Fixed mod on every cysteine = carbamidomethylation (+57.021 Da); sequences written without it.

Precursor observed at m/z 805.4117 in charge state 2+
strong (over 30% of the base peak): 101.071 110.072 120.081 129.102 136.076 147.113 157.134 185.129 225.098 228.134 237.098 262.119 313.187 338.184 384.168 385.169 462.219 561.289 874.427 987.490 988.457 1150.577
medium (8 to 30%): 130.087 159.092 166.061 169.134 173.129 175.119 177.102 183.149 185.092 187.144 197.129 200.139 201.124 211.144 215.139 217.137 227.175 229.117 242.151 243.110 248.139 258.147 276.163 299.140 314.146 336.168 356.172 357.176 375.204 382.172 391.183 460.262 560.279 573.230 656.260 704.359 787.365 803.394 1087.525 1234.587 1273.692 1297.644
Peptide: AIQFYLANQVADEK (prob. 0.99)
Modified residues: none; Elemental formula: C73H112N18O23; Mass error: -3.7 ppm; Matched intensity: 40%; Protein's organism: Saccharomyces cerevisiae; Stretches of unproven order: A1-I2, Y5-L6, N8-Q9, D12-E13
Peak identities:
| m/z | ion |
|---|---|
| 101.07 | imm Q |
| 120.08 | imm F |
| 129.10 | y1-H2O |
| 130.09 | y1-NH3 |
| 136.08 | imm Y |
| 147.11 | y1 |
| 157.13 | a2 |
| 185.13 | b2 |
| 258.15 | y2-H2O |
| 313.19 | b3 |
| 314.15 | internal-ANQ |
| 391.18 | y3 |
| 462.22 | y4 |
| 561.29 | y5 |
| 803.39 | y7 |
| 874.43 | y8 |
| 1150.58 | y10 |
| 1297.64 | y11 |

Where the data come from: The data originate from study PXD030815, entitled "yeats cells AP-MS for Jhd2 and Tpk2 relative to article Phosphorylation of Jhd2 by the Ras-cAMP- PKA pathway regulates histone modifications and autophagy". Sample organism: Saccharomyces cerevisiae. The peptides result from digestion with trypsin. Mass spectrometer Q Exactive HF, fragmentation HCD.